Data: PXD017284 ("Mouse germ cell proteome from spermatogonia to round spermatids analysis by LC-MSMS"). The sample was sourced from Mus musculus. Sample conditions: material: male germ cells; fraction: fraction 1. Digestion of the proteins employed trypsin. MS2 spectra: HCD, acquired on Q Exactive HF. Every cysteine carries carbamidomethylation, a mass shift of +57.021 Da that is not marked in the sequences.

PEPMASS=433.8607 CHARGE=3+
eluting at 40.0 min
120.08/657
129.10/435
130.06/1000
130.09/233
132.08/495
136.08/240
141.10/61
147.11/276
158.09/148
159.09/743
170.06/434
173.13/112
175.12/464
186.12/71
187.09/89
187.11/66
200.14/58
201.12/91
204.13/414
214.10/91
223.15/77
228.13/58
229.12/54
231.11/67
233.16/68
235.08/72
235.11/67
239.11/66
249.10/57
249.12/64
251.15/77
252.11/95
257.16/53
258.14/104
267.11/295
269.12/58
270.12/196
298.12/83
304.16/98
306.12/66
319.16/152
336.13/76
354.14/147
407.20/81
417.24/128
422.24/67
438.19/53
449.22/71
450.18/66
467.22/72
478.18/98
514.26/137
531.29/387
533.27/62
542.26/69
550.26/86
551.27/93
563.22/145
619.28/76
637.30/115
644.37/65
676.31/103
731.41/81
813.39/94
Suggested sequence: WWNHIDEDGK
Chance of being right: 99%
PTMs: none
Precursor error: -5.9 ppm
Explained intensity: 27%
Backbone bonds with an ion: 5 of 9
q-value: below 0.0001
Organism: Mus musculus
Residues whose order the peaks leave open: W1-H4, D6-E7
Assigned peaks: y1 at 147.11; y2 at 204.13; y3 at 319.16; y5 at 563.22; y6 at 676.31; y1-H2O at 129.10; y1-NH3 at 130.09; y2-H2O at 186.12; y2-NH3 at 187.11; internal WNH at 438.19; internal WNHI at 551.27; immonium W at 159.09